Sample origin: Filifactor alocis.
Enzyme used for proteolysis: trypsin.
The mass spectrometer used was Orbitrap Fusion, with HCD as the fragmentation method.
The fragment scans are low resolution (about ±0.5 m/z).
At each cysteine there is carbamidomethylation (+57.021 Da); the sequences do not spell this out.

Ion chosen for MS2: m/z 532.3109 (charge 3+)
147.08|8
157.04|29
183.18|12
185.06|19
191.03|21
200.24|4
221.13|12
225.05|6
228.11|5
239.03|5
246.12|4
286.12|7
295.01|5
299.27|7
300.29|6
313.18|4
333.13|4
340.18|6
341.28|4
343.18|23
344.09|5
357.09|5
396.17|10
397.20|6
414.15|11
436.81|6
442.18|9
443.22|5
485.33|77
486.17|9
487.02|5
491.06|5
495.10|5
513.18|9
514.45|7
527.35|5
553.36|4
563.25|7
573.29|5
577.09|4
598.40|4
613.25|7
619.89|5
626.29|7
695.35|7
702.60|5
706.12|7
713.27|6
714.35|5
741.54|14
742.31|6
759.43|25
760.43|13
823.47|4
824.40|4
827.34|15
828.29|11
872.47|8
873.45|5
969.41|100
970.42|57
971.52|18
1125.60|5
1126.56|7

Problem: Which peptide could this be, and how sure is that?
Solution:
1) IADGLGVPLGEAQVKK - confident, 99%

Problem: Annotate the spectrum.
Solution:
ion	m/z
y1	147.08
a2	157.04
b2	185.06
b4	357.09
y8++	436.81
a5	442.18
y9++	485.33
b6	527.35
y11++	563.25
y5	573.29
y12++	619.89
b7	626.29
y15++	741.54
y7	759.43
y7 M+1	760.43
y8	872.47
y8 M+1	873.45
y9	969.41
y9 M+1	970.42
y11	1125.60

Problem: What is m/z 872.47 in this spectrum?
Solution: The identity of the m/z 872.47 peak is y8: the last 8 residues (LGEAQVKK), charge 1+.